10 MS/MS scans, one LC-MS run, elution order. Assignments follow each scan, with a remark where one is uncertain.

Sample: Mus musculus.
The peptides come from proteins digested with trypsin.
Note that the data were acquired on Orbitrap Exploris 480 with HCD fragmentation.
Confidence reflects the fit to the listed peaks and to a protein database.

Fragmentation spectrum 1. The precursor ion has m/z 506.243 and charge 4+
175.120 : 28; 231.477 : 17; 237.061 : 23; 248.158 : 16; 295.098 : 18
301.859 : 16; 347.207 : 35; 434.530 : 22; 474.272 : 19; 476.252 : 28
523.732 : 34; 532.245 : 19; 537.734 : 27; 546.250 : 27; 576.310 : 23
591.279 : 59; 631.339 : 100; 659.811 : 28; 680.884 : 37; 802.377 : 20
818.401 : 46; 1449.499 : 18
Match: KELDHEDSHLNLDETAR
Conf.: probable, 90%
Chemical formula: C83H132N26O33 | Theoretical neutral mass: 2020.9450 Da | Bonds covered: 7 of 16 | Source protein: Bromodomain-containing protein 9 (Brd9, Q3UQU0) | Organism: Mus musculus | Precursor neutral mass: 2020.943 Da
Peak annotations:
- 175.120: y1
- 347.207: y3
- 476.252: y4
- 591.279: y5
- 818.401: y7
- 546.250: b9++
- 659.811: b11++
- 537.734: b9-NH3++

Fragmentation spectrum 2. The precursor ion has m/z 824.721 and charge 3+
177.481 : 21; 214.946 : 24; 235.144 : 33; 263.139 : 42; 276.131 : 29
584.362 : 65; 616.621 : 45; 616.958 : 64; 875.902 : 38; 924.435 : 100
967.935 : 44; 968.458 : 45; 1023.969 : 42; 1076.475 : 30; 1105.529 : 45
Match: VYFQSPPGAAGEGPGGADDDGPVRR
Conf.: uncertain, 60%
Precursor neutral mass: 2471.141 Da
Peak annotations:
- 584.362: y5
- 875.902: y19++
- 924.435: y20++
- 967.935: y21++
- 1105.529: y23++
- 263.139: b2
- 235.144: a2

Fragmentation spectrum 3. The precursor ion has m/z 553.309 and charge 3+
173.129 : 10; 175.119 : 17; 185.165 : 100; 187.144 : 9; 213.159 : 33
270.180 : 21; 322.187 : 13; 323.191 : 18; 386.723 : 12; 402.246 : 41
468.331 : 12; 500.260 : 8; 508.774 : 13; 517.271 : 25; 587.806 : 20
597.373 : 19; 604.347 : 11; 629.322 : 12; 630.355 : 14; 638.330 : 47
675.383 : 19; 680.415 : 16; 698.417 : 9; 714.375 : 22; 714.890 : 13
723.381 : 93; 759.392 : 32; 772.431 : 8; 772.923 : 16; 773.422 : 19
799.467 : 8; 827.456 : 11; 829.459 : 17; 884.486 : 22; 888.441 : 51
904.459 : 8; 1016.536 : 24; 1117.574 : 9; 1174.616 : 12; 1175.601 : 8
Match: LVGLTGTKEEIDGVAR
Conf.: secure, 99%
Chemical formula: C71H124N20O25 | Theoretical neutral mass: 1656.9046 Da | Bonds covered: 13 of 15 | Source protein: Protein SCO1 homolog, mitochondrial (Sco1, Q5SUC9) | Organism: Mus musculus | Precursor neutral mass: 1656.905 Da
Peak annotations:
- 175.119: y1
- 402.246: y4
- 517.271: y5
- 630.355: y6
- 759.392: y7
- 888.441: y8
- 1016.536: y9
- 508.774: y9++
- 1117.574: y10
- 1174.616: y11
- 587.806: y11++
- 638.330: y12++
- 723.381: y14++
- 772.923: y15++
- 213.159: b2
- 270.180: b3
- 500.260: y9-NH3++
- 629.322: y12-H2O++
- 714.375: y14-H2O++
- 185.165: a2
- 773.422: y15++ isotope
Another precursor seems to contribute: RVLVETEGPAGVAVMK, 3+, precursor 552.64. Ions: b4 468.331, b5 597.373, y6 604.347, y7 675.383, b6 698.417, b7 827.456, y9 829.459, b8 884.486

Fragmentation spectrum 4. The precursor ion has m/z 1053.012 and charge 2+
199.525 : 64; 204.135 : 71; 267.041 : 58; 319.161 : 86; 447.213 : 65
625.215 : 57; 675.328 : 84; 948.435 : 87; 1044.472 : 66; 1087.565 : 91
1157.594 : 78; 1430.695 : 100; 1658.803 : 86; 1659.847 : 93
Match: VREITENLMATGDLDQDGK
Conf.: probable, 90%
Chemical formula: C86H145N25O34S | Theoretical neutral mass: 2104.0106 Da | Bonds covered: 5 of 18 | Source protein: Plastin-2 (Lcp1, Q61233) | Organism: Mus musculus | Precursor neutral mass: 2104.009 Da
Peak annotations:
- 204.135: y2
- 319.161: y3
- 447.213: y4
- 675.328: y6
- 948.435: y9
- 1157.594: b10
- 1430.695: b13
- 1658.803: b15

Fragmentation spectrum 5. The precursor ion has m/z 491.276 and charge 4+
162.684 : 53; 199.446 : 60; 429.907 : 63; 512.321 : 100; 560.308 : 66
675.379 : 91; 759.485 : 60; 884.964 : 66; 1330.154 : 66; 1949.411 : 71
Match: LRELYPALEGQLKEFR
Conf.: uncertain, 60%
Precursor neutral mass: 1961.075 Da
Peak annotations:
- 560.308: y9++
- 429.907: y11+++
- 512.321: b4
- 675.379: b5

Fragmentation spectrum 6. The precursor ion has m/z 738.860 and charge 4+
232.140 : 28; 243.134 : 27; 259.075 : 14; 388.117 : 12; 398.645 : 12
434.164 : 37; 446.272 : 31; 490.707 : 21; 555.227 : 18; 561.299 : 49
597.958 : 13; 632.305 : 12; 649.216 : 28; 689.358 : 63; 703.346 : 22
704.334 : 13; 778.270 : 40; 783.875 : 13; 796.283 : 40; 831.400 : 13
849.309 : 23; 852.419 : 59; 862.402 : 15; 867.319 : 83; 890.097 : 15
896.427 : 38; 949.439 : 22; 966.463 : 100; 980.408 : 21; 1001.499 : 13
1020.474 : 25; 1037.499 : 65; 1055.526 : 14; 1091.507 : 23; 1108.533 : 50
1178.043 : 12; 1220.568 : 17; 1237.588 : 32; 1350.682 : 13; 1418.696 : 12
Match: TALAAGLSAAEKVDAHEEDELQAAEEQR
Conf.: uncertain, 60%
Precursor neutral mass: 2951.411 Da
Peak annotations:
- 632.305: y5
- 703.346: y6
- 831.400: y7
- 1178.043: y21++
- 1055.526: y9-H2O
Another precursor seems to contribute: EM[Oxidation]EENFALEAANYQDTIGR, 3+, precursor 739.66. Ions: y2 232.140, y4 446.272, y5 561.299, b5 649.216, y6 689.358, b6 796.283, y7 852.419, b7 867.319, y8 966.463, b8 980.408, y9 1037.499, y10 1108.533, y11 1237.588

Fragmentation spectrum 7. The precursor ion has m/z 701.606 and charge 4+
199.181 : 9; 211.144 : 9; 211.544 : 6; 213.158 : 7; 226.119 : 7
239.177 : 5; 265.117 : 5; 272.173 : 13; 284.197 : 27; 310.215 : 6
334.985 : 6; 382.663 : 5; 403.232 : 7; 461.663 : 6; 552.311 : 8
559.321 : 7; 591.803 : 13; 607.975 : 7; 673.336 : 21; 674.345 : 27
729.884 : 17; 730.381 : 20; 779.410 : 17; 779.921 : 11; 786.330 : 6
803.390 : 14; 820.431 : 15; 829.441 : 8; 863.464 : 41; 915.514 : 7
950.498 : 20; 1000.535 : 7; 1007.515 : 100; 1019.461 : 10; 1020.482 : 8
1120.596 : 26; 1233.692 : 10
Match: HNGIDGLIPHQYIVVQDTEDGVVER
Conf.: probable, 90%
Chemical formula: C122H191N35O41 | Theoretical neutral mass: 2802.3937 Da | Bonds covered: 11 of 24 | Source protein: SLIT-ROBO Rho GTPase-activating protein 2 (Srgap2, Q91Z67) | Organism: Mus musculus | Precursor neutral mass: 2802.395 Da
Peak annotations:
- 403.232: y3
- 559.321: y5
- 674.345: y6
- 803.390: y7
- 1019.461: y9
- 820.431: b8
- 591.803: b11++
- 673.336: b12++
- 729.884: b13++
- 779.410: b14++
- 950.498: b17++
- 730.381: b13++ isotope
Another precursor seems to contribute: VALIGSPVDLTYR, 2+, precursor 702.40. Ions: b3 284.197, y4 552.311, y7 863.464, y9 1007.515, y10 1120.596, y11 1233.692

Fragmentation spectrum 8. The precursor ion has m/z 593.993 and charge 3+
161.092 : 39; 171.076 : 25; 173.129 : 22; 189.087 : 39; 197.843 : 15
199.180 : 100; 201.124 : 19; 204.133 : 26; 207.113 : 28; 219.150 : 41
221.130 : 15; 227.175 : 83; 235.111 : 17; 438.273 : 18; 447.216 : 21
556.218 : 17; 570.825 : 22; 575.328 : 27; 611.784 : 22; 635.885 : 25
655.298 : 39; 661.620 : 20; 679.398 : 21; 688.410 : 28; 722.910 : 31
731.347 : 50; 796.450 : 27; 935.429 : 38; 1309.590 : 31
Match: STFSSLQELVLHYKK
Conf.: secure, 99%
Chemical formula: C82H130N20O24 | Theoretical neutral mass: 1778.9567 Da | Bonds covered: 7 of 14 | Source protein: Tyrosine-protein kinase HCK (Hck, P08103) | Organism: Mus musculus | Precursor neutral mass: 1778.957 Da
Peak annotations:
- 438.273: y3
- 575.328: y4
- 688.410: y5
- 635.885: y10++
- 679.398: y11++
- 722.910: y12++
- 796.450: y13++
- 189.087: b2
- 570.825: y9-NH3++
- 171.076: b2-H2O
- 161.092: a2

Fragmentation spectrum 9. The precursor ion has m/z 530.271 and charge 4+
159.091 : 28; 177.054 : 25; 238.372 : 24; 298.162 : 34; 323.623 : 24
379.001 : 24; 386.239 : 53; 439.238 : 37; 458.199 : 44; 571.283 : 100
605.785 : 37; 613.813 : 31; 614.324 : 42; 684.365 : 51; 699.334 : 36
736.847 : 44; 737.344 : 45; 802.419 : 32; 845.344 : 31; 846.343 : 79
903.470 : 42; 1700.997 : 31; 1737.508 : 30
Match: YVHGIAVHWYMDFLAPAK
Conf.: uncertain, 60%
Precursor neutral mass: 2117.055 Da
Peak annotations:
- 386.239: y4
- 439.238: b8++
- 613.813: b10++
- 736.847: b12++
- 159.091: W immonium
- 737.344: b12++ isotope

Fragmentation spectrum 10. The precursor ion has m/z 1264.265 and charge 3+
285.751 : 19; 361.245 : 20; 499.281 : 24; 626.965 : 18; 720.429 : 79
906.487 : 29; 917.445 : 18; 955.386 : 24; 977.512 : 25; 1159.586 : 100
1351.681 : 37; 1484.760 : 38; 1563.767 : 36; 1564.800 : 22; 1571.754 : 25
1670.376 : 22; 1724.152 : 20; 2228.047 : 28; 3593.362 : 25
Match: RGWVPASYLEPLDSPDEAEDPDPNYAGEPYVTIK
Conf.: probable, 90%
Chemical formula: C171H248N40O58 | Theoretical neutral mass: 3789.7686 Da | Bonds covered: 11 of 33 | Source protein: Neutrophil cytosol factor 1 (Ncf1, Q09014) | Organism: Mus musculus | Precursor neutral mass: 3789.773 Da
Peak annotations:
- 361.245: y3
- 720.429: y6
- 906.487: y8
- 977.512: y9
- 1351.681: y12
- 1563.767: y14
- 499.281: b4
- 917.445: b8
- 1159.586: b10
- 1484.760: b13
- 1571.754: b14
- 2228.047: b20